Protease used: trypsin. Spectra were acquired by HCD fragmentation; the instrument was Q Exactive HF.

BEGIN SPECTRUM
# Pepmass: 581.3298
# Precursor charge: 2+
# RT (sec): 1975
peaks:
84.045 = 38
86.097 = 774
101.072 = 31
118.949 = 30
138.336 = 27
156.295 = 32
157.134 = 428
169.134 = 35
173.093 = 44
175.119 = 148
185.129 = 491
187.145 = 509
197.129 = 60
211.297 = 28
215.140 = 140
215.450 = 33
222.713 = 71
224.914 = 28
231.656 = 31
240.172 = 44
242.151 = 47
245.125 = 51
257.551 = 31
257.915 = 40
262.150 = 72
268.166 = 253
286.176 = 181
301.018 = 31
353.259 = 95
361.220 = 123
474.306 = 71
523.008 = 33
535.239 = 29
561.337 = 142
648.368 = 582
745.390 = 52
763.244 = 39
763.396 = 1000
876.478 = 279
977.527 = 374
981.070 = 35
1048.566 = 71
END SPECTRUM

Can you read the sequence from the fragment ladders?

Precursor m/z 581.3298 at 2+ works out to 1160.645 Da neutral mass.

y-ion series, C-terminus onward, starting at 19.018 (water plus a proton):
y1 175.119: +156.101 = R
y2 262.150: +87.031 = S
y3 361.220: +99.070 = V
y4 474.306: +113.086 = L/I
y5 561.337: +87.031 = S
y6 648.368: +87.031 = S
y7 763.396: +115.028 = D
y8 876.478: +113.082 = L/I
y9 977.527: +101.049 = T
y10 1048.566: +71.039 = A
Interval from the last y ion to the full peptide (MH+): 113.09 = L/I

The b series is read from the N-terminus and starts from a proton (1.007):
b2 185.129: +184.122 = tentatively A + L/I, order unknown
b3 286.176: +101.047 = T

The peptide in the match is LATLDSSIVSR, at 1160.640 Da by calculation. The ladders do not distinguish L from I.

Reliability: near certain
Labelled peaks:
175.119,y1
262.150,y2
361.220,y3
474.306,y4
561.337,y5
648.368,y6
763.396,y7
876.478,y8
977.527,y9
1048.566,y10
185.129,b2
286.176,b3
245.125,y2-NH3
745.390,y7-H2O
268.166,b3-H2O
157.134,a2
173.093,internal-AT
187.145,internal-TL-CO
197.129,internal-TL-H2O
215.140,internal-TL
86.097,Imm-L/I